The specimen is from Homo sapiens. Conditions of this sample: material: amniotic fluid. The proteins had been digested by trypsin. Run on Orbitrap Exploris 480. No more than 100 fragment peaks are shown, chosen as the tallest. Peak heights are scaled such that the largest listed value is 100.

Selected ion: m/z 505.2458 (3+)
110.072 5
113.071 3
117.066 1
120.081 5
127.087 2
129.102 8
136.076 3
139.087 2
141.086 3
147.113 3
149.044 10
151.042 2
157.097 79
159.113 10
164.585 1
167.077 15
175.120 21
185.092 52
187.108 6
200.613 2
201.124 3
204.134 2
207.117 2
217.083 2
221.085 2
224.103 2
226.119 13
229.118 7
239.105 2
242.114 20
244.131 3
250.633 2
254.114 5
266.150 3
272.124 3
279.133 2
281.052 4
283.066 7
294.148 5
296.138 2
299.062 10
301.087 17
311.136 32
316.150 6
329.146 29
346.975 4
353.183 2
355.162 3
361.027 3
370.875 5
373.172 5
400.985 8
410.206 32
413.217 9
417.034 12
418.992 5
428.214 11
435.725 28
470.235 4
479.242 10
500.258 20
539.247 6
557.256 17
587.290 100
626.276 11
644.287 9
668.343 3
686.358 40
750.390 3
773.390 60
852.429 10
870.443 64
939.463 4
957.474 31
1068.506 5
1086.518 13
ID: (+26.02)-SAGSVESPSVSSTHR - good, 90%
Calculated mass: 1512.7168 Da
Explained intensity: 83%
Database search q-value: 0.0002
Protein's organism: Homo sapiens
Residues the ladder does not order: S1-A2, T13-H14
Peak assignments: 110.072 is Imm-H, 157.097 is a2, 159.113 is internal-SV-CO, 175.120 is y1, 185.092 is b2, 187.108 is internal-SV, 201.124 is internal-VE-CO, 207.117 is y3^2+, 217.083 is internal-ES, 224.103 is b3-H2O, 226.119 is internal-GSV-H2O, 229.118 is internal-VE, 242.114 is b3, 244.131 is internal-GSV, 250.633 is y4^2+, 254.114 is internal-SPS-H2O, 272.124 is internal-SPS, 294.148 is y5^2+, 311.136 is b4-H2O, 316.150 is internal-SVE, 329.146 is b4, 373.172 is internal-GSVE, 410.206 is b5-H2O, 428.214 is b5, 435.725 is y8^2+, 470.235 is y9-H2O^2+, 479.242 is y9^2+, 500.258 is y4, 539.247 is b6-H2O, 557.256 is b6, 587.290 is y5, 626.276 is b7-H2O, 644.287 is b7, 668.343 is y6-H2O, 686.358 is y6, 773.390 is y7, 852.429 is y8-H2O, 870.443 is y8, 939.463 is y9-H2O, 957.474 is y9, 1068.506 is y10-H2O, 1086.518 is y10